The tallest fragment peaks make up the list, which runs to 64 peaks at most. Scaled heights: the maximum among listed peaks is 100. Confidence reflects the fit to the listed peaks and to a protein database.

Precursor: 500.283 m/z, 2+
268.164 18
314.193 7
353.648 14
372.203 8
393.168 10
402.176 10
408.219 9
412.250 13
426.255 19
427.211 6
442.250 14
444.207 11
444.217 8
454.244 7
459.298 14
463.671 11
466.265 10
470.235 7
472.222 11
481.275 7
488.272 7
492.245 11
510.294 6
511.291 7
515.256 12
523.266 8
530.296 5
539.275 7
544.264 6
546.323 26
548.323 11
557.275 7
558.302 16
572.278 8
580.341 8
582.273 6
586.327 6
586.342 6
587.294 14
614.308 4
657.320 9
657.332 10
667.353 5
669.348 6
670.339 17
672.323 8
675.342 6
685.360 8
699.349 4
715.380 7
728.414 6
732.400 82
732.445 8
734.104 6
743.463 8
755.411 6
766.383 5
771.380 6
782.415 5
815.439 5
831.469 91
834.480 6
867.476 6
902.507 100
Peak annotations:
| m/z | ion |
|---|---|
| 268.164 | b3 |
| 402.176 | WSQ internal |
| 454.244 | b4 |
| 459.298 | y4 |
| 515.256 | WSQL internal |
| 523.266 | b5-H2O |
| 546.323 | y5 |
| 715.380 | y6-NH3 |
| 732.400 | y6 |
| 782.415 | b7 |
| 831.469 | y7 |
| 902.507 | y8 |
Interpretation: PAVWSQLAK
Match confidence: 99%
Chemical formula: C47H74N12O12 | Backbone bonds with an ion: 6 of 8 | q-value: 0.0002 | Source protein: Clathrin heavy chain 1 (CLTC, Q00610) | Neutral mass: 998.551 Da | Order not shown by the fragments: Q6-L7, A8-K9

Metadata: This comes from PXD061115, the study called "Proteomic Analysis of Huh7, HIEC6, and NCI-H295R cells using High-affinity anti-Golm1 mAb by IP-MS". Sample origin: Homo sapiens. Sample conditions: strain: NCI-H295R; treatment: control IgG pull-down; extract: immunoprecipitation. Digestion was done with trypsin. Instrument used: Bruker Daltonics timsTOF series.